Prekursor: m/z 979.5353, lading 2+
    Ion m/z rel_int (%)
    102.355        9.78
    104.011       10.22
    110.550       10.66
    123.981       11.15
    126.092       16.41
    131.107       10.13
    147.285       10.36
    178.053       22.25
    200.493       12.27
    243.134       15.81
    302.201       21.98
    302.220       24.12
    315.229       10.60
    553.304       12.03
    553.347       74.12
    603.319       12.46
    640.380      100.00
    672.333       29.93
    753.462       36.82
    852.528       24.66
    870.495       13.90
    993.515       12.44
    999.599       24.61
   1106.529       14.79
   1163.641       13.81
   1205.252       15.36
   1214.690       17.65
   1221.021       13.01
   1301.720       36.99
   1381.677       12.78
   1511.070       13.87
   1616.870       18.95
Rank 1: ELVSDLSSQFVISPPALR
How sure: 0.99
Other contenders: none
Chemical formula: C88H144N22O28; Calculated mass: 1957.0520 Da; Protein match: Protein ELYS (AHCTF1, Q8WYP5); Organism: Homo sapiens; Measured neutral mass: 1957.056 Da; Order not fixed by the main ion series: E1-L2, S4-L6, S8-Q9, P14-R18
Peak identities: b2 243.134 | y5 553.347 | y6 640.380 | y7 753.462 | y8 852.528 | y9 999.599 | b10 1106.529 | y11 1214.690 | y12 1301.720 | y15 1616.870

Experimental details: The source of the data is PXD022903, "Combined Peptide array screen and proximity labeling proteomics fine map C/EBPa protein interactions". The sample was taken from Homo sapiens. The sample: strain: NB4; material: cells; genotype: BirA* ligase only (control); extract: neutravidin pulldown of biotinylated proteins; method: BioID, label-free DDA, Q Exactive HF-X. Protein digestion was performed with trypsin. Fragmentation was carried out by HCD.